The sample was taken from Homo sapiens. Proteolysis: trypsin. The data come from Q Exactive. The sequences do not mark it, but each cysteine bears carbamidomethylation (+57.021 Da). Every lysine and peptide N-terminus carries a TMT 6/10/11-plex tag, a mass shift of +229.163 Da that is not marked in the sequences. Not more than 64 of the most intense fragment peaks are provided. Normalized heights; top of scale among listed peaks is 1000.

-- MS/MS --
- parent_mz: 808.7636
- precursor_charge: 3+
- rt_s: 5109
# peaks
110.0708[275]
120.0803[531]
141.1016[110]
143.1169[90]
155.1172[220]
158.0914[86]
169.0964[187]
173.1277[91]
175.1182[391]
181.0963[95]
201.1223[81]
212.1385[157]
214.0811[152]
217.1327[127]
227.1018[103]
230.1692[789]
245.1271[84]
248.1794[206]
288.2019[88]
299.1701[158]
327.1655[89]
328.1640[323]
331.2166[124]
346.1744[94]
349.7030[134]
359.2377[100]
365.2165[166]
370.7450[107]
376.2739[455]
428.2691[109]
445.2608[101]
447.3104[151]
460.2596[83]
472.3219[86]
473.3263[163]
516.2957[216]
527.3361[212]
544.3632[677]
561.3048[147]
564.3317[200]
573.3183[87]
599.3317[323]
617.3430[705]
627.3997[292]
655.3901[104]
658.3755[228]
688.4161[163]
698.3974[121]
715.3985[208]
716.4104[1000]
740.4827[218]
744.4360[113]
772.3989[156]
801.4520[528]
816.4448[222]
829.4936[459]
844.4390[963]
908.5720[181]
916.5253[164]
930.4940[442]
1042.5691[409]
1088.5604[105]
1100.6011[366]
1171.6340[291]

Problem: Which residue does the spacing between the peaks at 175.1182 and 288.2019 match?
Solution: Observed difference: 113.0837. Matching residue: leucine or isoleucine (L/I). Residue mass: 113.0841.

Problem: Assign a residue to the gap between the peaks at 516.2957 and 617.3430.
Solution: The distance between the peaks is 101.0473, which fits the residue mass of threonine (T), 101.0477.

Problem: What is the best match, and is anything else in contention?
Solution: AGSATVLSGS(ph)IAGLEGGSQLALR (strong, 95%)

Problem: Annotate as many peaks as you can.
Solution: y1 at 175.1182 | y2 at 288.2019 | y3 at 359.2377 | y4 at 472.3219 | y7 at 744.4360 | y8 at 801.4520 | y9 at 930.4940 | y11 at 1100.6011 | y12 at 1171.6340 | b3 at 445.2608 | b4 at 516.2957 | b5 at 617.3430 | b6 at 716.4104 | b7 at 829.4936 | b8 at 916.5253 | y1-NH3 at 158.0914 | b5-H2O at 599.3317 | b6-H2O at 698.3974 | b10-H3PO4 at 1042.5691 | a6 at 688.4161 | cleaved tag at 230.1692

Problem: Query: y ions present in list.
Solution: y1, y2, y3, y4, y7, y8, y9, y11 and y12.

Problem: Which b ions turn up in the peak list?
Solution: b3, b4, b5, b6, b7 and b8.

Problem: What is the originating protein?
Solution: Unconventional myosin-XVIIIa (MYO18A, Q92614), residues 978 to 1000.

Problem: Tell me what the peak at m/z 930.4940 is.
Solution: The peak at m/z 930.4940 is assigned to y9, which represents the last 9 residues (EGGSQLALR), charge 1+.